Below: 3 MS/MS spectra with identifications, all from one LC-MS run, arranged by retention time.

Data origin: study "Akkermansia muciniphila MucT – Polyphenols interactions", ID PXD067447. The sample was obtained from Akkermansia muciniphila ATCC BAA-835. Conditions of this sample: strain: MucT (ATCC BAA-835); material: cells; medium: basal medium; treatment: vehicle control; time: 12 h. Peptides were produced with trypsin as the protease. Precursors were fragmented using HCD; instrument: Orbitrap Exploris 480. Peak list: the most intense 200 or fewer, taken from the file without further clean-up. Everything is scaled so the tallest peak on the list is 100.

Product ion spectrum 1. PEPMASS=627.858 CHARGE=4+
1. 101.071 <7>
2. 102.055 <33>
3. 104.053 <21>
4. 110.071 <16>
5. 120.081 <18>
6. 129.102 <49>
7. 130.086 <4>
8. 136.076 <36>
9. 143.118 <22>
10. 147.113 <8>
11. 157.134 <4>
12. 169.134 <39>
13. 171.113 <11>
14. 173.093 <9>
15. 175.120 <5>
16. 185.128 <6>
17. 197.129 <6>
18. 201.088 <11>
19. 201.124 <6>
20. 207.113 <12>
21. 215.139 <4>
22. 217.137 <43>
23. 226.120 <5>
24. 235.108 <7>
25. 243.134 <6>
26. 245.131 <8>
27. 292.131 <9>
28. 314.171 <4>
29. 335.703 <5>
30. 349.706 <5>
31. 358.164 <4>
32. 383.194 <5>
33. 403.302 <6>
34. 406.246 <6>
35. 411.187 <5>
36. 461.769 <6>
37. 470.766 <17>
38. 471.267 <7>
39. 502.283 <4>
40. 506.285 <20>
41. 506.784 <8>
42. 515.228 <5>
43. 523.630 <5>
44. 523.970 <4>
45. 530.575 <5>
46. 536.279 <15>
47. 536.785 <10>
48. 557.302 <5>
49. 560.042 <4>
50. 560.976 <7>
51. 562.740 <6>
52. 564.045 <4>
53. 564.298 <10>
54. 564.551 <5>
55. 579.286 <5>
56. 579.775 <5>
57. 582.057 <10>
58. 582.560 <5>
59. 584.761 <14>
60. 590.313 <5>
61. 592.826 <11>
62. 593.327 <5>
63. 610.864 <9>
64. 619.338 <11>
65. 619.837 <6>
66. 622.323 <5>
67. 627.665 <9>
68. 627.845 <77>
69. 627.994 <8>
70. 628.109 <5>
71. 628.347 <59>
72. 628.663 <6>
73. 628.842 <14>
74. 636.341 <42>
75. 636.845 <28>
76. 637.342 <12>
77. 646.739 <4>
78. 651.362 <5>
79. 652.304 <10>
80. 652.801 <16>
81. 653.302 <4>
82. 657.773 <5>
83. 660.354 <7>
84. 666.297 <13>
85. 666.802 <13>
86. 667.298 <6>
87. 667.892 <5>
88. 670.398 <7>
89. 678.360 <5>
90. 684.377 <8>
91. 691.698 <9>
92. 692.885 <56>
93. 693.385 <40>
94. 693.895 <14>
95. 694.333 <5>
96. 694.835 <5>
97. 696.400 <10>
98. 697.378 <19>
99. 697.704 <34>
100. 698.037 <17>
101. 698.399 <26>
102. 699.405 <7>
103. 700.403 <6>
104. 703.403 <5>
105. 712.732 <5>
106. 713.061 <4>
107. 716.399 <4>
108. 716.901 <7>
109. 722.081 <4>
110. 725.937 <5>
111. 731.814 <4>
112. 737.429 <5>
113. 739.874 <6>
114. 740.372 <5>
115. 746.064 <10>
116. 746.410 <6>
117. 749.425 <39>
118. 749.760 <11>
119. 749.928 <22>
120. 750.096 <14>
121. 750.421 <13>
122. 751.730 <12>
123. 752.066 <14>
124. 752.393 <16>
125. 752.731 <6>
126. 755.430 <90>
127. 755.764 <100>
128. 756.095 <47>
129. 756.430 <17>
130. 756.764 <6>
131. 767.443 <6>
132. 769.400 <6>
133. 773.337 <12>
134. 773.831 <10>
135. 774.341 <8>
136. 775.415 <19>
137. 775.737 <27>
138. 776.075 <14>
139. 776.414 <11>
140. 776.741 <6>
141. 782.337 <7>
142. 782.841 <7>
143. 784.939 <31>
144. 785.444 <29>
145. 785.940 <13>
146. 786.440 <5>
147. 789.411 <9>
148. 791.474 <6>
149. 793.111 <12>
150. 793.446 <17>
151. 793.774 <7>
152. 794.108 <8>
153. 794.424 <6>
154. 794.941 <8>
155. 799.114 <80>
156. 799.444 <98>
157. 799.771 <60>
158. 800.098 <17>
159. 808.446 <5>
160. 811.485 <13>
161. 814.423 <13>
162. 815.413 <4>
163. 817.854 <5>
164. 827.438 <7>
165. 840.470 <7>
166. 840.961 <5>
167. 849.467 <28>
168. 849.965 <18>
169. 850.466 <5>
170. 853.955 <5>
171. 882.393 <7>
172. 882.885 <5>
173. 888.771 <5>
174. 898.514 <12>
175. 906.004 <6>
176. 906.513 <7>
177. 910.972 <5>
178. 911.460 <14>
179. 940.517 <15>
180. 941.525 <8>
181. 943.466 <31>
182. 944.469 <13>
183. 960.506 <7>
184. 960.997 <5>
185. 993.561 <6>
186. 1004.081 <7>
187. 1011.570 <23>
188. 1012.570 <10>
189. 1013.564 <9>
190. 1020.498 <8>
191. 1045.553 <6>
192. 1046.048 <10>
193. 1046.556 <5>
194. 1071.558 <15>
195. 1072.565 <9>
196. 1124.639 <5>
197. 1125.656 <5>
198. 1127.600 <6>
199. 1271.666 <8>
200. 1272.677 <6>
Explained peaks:
147.113,y1 +K
651.362,y5
814.423,y6 +Y
943.466,y7 +E
1071.558,y8 +K
536.279,y8++
592.826,y9++ +L
1271.666,y10 +S
636.341,y10++
692.885,y11++ +L
749.425,y12++ +L
784.939,y13++ +A
523.630,y13+++
849.467,y14++ +E
906.004,y15++ +L
1004.081,y17++ +PV
755.430,y19+++ +TR
799.114,y20+++ +M
245.131,b2 +LM
502.283,b4 +TR
698.399,b6 +PV
349.706,b6++
811.485,b7 +L
406.246,b7++
940.517,b8 +E
470.766,b8++
1011.570,b9 +A
506.285,b9++
1124.639,b10 +L
129.102,y1-H2O
130.086,y1-NH3
684.377,y11-NH3++
840.470,y14-H2O++
840.961,y14-NH3++
243.134,b4-NH3++
461.769,b8-H2O++
993.561,b9-H2O
610.864,b11-NH3++
217.137,a2
157.134,AL-CO internal
169.134,PV-CO internal
173.093,EA-CO internal
185.128,AL internal
197.129,PV internal
201.088,EA internal
201.124,LS internal
207.113,FS-CO internal
235.108,FS internal
314.171,LEA internal
102.055,immonium E
104.053,immonium M
120.081,immonium F
136.076,immonium Y
471.267,b8++ M+1
506.784,b9++ M+1
536.785,y8++ M+1
593.327,y9++ M+1
636.845,y10++ M+1
637.342,y10++ M+2
693.385,y11++ M+1
699.405,b6 M+1
700.403,b6 M+2
749.928,y12++ M+1
755.764,y19+++ M+1
756.095,y19+++ M+2
756.430,y19+++ M+3
785.444,y13++ M+1
785.940,y13++ M+2
786.440,y13++ M+3
799.444,y20+++ M+1
799.771,y20+++ M+2
849.965,y14++ M+1
850.466,y14++ M+2
906.513,y15++ M+1
941.525,b8 M+1
944.469,y7 M+1
1012.570,b9 M+1
1072.565,y8 M+1
1272.677,y10 M+1
ID: LMTRPVLEALLSLKEYNRFSK (99%)
PTMs: none | Elemental formula: C114H190N30O31S

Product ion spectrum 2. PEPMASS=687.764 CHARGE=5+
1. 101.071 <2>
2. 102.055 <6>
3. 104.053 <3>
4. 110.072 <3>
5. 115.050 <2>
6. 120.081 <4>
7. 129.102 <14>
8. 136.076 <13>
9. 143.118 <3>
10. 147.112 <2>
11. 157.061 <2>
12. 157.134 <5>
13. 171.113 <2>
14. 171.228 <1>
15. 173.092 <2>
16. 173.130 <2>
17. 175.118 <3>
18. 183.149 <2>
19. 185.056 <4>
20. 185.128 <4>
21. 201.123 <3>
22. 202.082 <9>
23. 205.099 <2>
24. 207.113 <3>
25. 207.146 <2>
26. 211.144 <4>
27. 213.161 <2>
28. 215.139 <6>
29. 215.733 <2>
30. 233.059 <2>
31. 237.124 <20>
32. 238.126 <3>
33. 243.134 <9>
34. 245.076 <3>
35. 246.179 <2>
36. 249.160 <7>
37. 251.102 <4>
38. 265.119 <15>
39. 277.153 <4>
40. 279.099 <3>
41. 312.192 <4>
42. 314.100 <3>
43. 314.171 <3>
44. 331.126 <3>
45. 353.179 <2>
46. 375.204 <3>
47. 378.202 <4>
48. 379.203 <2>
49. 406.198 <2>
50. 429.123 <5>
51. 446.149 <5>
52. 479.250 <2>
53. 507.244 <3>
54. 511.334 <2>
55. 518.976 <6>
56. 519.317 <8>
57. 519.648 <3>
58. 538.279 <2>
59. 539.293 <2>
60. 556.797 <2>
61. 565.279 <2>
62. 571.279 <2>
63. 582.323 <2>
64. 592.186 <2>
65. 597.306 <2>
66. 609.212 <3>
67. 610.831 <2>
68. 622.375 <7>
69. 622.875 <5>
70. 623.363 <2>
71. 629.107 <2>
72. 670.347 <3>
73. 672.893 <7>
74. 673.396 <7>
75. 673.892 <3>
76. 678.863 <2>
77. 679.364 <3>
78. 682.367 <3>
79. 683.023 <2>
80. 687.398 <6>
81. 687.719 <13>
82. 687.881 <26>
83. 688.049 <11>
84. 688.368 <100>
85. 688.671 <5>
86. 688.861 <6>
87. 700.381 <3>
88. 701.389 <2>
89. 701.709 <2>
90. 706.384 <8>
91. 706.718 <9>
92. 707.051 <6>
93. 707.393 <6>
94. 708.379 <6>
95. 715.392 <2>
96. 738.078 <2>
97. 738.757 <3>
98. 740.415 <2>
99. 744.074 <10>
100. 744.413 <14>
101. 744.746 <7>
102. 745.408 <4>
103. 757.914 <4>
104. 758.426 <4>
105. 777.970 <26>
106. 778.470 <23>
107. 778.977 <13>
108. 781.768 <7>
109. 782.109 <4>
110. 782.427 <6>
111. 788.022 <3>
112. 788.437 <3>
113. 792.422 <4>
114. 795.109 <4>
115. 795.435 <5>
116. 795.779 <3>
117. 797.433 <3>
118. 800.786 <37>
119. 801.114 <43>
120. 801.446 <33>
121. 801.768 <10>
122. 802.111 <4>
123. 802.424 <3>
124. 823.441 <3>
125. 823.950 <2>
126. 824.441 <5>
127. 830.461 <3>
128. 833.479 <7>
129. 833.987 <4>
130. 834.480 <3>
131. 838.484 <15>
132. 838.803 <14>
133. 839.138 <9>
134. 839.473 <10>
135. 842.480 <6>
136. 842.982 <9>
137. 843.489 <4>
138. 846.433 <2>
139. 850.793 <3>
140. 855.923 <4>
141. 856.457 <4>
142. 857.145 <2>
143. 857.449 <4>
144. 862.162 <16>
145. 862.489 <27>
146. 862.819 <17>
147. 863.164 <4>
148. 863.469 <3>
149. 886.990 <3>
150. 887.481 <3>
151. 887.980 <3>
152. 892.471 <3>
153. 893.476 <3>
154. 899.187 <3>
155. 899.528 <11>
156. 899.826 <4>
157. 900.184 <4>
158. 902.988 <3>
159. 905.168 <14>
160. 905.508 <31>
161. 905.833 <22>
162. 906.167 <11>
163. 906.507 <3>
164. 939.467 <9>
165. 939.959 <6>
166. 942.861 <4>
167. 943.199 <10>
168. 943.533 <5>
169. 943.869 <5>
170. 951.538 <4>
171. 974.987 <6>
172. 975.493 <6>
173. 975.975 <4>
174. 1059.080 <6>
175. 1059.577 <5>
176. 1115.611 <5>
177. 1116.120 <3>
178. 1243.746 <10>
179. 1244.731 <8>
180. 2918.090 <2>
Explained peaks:
147.112,y1 +K
246.179,y2 +V
886.990,y16++
1059.080,y19++ +SEK
706.384,y19+++
1115.611,y20++ +L
744.074,y20+++
781.768,y21+++ +L
800.786,y22+++ +G
838.484,y23+++ +I
862.162,y24+++ +A
905.168,y25+++ +E
942.861,y26+++ +L
202.082,b2 +SN
331.126,b3 +E
446.149,b4 +D
609.212,b5 +Y
129.102,y1-H2O
185.056,b2-NH3
314.100,b3-NH3
429.123,b4-NH3
592.186,b5-NH3
314.171,LEA internal
406.198,YLE internal
101.071,immonium Q
102.055,immonium E
104.053,immonium M
136.076,immonium Y
706.718,y19+++ M+1
707.051,y19+++ M+2
744.413,y20+++ M+1
744.746,y20+++ M+2
782.109,y21+++ M+1
801.114,y22+++ M+1
801.446,y22+++ M+2
862.489,y24+++ M+1
862.819,y24+++ M+2
905.508,y25+++ M+1
943.199,y26+++ M+1
943.533,y26+++ M+2
943.869,y26+++ M+3
1059.577,y19++ M+1
1116.120,y20++ M+1
ID: SNEDYLEAIGLLSEKNGTAQVRDIAEMLKVK (90%)
PTMs: none | Elemental formula: C148H248N40O51S

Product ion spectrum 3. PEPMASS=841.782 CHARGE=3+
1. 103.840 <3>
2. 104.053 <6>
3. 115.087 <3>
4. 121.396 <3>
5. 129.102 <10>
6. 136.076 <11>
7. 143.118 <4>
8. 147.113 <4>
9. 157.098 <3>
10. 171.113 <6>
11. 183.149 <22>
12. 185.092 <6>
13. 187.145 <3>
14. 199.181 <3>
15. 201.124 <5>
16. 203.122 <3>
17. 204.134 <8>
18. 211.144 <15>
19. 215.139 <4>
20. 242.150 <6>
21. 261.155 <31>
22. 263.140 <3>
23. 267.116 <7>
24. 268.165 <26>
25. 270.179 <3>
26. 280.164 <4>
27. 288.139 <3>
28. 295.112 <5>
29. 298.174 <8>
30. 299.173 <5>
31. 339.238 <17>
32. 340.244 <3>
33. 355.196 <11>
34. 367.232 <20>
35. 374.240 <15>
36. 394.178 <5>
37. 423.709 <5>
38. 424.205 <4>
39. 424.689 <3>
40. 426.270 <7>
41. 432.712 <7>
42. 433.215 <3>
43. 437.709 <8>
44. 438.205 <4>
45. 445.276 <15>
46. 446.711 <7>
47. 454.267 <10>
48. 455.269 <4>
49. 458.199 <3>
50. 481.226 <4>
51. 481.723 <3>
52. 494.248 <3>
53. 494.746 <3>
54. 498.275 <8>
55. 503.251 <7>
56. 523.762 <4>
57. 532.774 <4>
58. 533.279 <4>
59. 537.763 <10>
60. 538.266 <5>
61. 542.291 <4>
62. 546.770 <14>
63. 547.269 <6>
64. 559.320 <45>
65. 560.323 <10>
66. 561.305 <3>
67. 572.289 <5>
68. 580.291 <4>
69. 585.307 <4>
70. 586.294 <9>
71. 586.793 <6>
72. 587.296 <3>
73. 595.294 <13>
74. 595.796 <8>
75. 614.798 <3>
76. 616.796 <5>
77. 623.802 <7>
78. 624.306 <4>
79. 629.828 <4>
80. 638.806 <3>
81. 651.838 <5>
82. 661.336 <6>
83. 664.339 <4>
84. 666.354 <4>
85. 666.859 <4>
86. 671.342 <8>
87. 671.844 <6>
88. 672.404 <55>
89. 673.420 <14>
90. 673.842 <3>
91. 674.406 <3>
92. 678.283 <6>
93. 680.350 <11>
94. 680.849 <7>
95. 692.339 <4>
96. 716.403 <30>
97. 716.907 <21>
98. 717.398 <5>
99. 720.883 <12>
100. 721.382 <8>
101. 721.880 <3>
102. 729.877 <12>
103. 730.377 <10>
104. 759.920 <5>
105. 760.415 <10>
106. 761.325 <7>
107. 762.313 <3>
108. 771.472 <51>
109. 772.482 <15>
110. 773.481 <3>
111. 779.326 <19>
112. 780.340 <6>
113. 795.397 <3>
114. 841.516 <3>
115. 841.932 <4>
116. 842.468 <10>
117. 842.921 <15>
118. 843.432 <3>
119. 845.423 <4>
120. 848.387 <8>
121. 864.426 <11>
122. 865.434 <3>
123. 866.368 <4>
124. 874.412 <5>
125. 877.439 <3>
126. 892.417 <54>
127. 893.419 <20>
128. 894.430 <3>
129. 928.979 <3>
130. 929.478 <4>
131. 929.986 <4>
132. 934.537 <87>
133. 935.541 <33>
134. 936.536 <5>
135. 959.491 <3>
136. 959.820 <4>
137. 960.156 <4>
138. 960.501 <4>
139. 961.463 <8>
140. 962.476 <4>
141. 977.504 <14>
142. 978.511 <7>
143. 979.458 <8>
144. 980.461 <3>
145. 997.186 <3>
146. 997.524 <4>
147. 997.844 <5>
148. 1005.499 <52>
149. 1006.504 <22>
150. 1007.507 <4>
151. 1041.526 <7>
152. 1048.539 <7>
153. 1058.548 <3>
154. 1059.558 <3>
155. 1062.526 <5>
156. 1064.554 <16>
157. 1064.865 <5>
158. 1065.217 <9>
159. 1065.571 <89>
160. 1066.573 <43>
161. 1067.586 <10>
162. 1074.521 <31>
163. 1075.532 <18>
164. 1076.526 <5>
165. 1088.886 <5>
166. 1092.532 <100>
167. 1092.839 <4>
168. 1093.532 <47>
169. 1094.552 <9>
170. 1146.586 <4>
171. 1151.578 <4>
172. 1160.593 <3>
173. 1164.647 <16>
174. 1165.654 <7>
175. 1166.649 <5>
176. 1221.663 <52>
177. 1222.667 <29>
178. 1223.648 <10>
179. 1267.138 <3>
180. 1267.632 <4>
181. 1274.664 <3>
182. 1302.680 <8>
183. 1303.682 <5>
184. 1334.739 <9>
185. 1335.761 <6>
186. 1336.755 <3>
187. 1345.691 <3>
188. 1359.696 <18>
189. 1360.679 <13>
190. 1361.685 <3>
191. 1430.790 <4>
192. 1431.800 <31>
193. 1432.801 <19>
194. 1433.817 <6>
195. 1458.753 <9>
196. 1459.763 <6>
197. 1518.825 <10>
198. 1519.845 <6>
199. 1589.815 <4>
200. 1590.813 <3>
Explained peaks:
147.113,y1 +K
204.134,y2 +G
261.155,y3 +G
374.240,y4 +L
445.276,y5 +A
559.320,y6 +N
280.164,y6++
672.404,y7 +L
771.472,y8 +V
934.537,y9 +Y
1065.571,y10 +M
1164.647,y11 +V
1221.663,y12 +G
1334.739,y13 +L
1431.800,y14 +P
716.403,y14++
1518.825,y15 +S
759.920,y15++
458.199,b4
678.283,b6 +GY
779.326,b7 +T
892.417,b8 +L
446.711,b8++
1005.499,b9 +L
503.251,b9++
1092.532,b10 +S
546.770,b10++
595.294,b11++ +P
1302.680,b12 +L
651.838,b12++
1359.696,b13 +G
680.350,b13++
1458.753,b14 +V
729.877,b14++
795.397,b15++ +M
1160.593,b22++
129.102,y1-H2O
542.291,y6-NH3
1048.539,y10-NH3
761.325,b7-H2O
762.313,b7-NH3
874.412,b8-H2O
437.709,b8-H2O++
494.248,b9-H2O++
1074.521,b10-H2O
537.763,b10-H2O++
586.294,b11-H2O++
671.342,b13-H2O++
720.883,b14-H2O++
864.426,a8
977.504,a9
143.118,LG-CO internal
157.098,GV internal
171.113,LG internal
183.149,PL-CO internal
185.092,SP internal
187.145,TL-CO internal
201.124,LS internal
211.144,PL internal
215.139,TL internal
242.150,ALG internal
263.140,YV internal
267.116,MY-CO internal
268.165,PLG internal
270.179,LGV internal
288.139,GVM internal
295.112,MY internal
298.174,LSP internal
299.173,LNA internal
355.196,SPLG internal
367.232,PLGV internal
394.178,VMY internal
498.275,PLGVM internal
661.336,PLGVMY internal
104.053,immonium M
136.076,immonium Y
494.746,b9-H2O++ M+1
538.266,b10-H2O++ M+1
547.269,b10++ M+1
560.323,y6 M+1
586.793,b11-H2O++ M+1
587.296,b11-H2O++ M+2
595.796,b11++ M+1
671.844,b13-H2O++ M+1
680.849,b13++ M+1
716.907,y14++ M+1
721.382,b14-H2O++ M+1
721.880,b14-H2O++ M+2
730.377,b14++ M+1
760.415,y15++ M+1
772.482,y8 M+1
773.481,y8 M+2
865.434,a8 M+1
893.419,b8 M+1
894.430,b8 M+2
935.541,y9 M+1
936.536,y9 M+2
978.511,a9 M+1
1006.504,b9 M+1
1007.507,b9 M+2
1066.573,y10 M+1
1067.586,y10 M+2
1075.532,b10-H2O M+1
1093.532,b10 M+1
1165.654,y11 M+1
1166.649,y11 M+2
1222.667,y12 M+1
1303.682,b12 M+1
1432.801,y14 M+1
1433.817,y14 M+2
1459.763,b14 M+1
ID: GERDGYTLLSPLGVMYVLNALGGK (99%)
PTMs: none | Elemental formula: C113H183N29O34S